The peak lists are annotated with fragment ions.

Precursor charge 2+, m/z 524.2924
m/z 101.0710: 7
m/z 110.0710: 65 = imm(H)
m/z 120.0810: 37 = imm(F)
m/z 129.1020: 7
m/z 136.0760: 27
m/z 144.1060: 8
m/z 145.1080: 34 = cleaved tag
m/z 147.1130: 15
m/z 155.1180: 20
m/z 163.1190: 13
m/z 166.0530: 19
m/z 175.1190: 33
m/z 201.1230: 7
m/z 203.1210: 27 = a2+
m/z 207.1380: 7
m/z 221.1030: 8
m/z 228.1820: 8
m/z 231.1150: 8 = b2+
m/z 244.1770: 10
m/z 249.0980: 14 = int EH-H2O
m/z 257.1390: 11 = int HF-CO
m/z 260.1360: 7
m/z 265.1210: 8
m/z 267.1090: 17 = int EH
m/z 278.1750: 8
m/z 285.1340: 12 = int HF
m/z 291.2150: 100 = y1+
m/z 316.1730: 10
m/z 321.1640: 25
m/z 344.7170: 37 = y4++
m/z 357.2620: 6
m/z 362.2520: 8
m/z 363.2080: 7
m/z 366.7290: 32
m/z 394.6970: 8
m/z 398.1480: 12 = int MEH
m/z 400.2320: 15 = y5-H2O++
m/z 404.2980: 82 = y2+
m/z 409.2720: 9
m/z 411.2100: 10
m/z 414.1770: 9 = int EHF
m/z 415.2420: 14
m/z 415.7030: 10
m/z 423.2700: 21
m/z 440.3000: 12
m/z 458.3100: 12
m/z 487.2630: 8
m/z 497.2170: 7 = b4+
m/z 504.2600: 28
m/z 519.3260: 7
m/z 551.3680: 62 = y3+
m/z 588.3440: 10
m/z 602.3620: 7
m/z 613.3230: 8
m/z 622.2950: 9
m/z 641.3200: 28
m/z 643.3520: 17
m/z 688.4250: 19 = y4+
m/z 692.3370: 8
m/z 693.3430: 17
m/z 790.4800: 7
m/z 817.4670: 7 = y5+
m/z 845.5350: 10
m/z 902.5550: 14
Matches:
#1 VMEHFIK(itraq4) (prob. 95%)
Mods: an iTRAQ 4-plex tag on K7
Molecular formula: C46[13C]3H78N11[15N]O11S
Monoisotopic mass: 1046.5705 Da
Precursor mass error: -0.2 ppm
Intensity explained: 50%
Bonds covered: 5 of 6
Protein match: Endoplasmic reticulum chaperone BiP (Hspa5, P20029)
Protein positions: 263-269
Precursor neutral mass: 1046.570 Da

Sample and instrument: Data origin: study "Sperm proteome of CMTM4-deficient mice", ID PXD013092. Sampled organism(s): Mus musculus. Sample conditions: material: sperm; itraq mix: Cmtm4 knockout and wild type. Digest: trypsin. MS used: Q Exactive.